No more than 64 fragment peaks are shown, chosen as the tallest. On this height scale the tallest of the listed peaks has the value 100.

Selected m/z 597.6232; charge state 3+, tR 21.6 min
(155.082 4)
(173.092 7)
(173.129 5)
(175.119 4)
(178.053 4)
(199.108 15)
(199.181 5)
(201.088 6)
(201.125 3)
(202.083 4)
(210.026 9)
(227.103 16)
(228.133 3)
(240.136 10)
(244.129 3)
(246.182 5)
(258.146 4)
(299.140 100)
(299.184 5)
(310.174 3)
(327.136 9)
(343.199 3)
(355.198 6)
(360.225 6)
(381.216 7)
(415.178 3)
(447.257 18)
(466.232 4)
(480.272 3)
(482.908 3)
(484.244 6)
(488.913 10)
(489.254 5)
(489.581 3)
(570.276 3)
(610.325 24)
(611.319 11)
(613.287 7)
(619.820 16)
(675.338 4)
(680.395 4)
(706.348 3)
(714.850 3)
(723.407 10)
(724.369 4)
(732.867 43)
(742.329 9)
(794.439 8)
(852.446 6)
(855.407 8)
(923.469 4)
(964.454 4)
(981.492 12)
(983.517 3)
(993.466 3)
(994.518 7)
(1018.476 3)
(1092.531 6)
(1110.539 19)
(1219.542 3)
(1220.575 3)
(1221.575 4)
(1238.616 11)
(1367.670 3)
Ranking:
- YYPEKEEEIYSNVK: 99%
Modifications: none
Molecular formula: C82H119N17O28
Precursor mass error: +3.8 ppm
Share of listed intensity explained: 71%
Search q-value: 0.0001
Precursor neutral mass: 1789.848 Da
Peaks accounted for:
(155.082 4) (unassigned)
(173.092 7) (unassigned)
(173.129 5) (unassigned)
(175.119 4) (unassigned)
(178.053 4) (unassigned)
(199.108 15) (int PE-CO)
(199.181 5) (unassigned)
(201.088 6) (unassigned)
(201.125 3) (unassigned)
(202.083 4) (int SN)
(210.026 9) (unassigned)
(227.103 16) (int PE)
(228.133 3) (unassigned)
(240.136 10) (int EK-H2O)
(244.129 3) (unassigned)
(246.182 5) (y2)
(258.146 4) (int EK)
(299.140 100) (a2)
(299.184 5) (unassigned)
(310.174 3) (unassigned)
(327.136 9) (b2)
(343.199 3) (y3-NH3)
(355.198 6) (int PEK)
(360.225 6) (y3)
(381.216 7) (unassigned)
(415.178 3) (unassigned)
(447.257 18) (y4)
(466.232 4) (unassigned)
(480.272 3) (unassigned)
(482.908 3) (unassigned)
(484.244 6) (int PEKE)
(488.913 10) (y12 3+)
(489.254 5) (unassigned)
(489.581 3) (unassigned)
(570.276 3) (unassigned)
(610.325 24) (y5)
(611.319 11) (unassigned)
(613.287 7) (int PEKEE)
(619.820 16) (y10 2+)
(675.338 4) (y11-H2O 2+)
(680.395 4) (unassigned)
(706.348 3) (unassigned)
(714.850 3) (unassigned)
(723.407 10) (y6)
(724.369 4) (unassigned)
(732.867 43) (y12 2+)
(742.329 9) (int PEKEEE)
(794.439 8) (unassigned)
(852.446 6) (y7)
(855.407 8) (unassigned)
(923.469 4) (unassigned)
(964.454 4) (y8-NH3)
(981.492 12) (y8)
(983.517 3) (unassigned)
(993.466 3) (unassigned)
(994.518 7) (unassigned)
(1018.476 3) (unassigned)
(1092.531 6) (y9-H2O)
(1110.539 19) (y9)
(1219.542 3) (unassigned)
(1220.575 3) (unassigned)
(1221.575 4) (unassigned)
(1238.616 11) (y10)
(1367.670 3) (y11)

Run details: Experimental condition: organism: Plasmodium falciparum; strain: NF54; extract: streptavidin pull-down of biotinylated proteins; method: nanoLC-MS/MS Orbitrap Exploris 480 DDA positive mode. Digestion of the proteins employed trypsin. How were the ions fragmented? By HCD.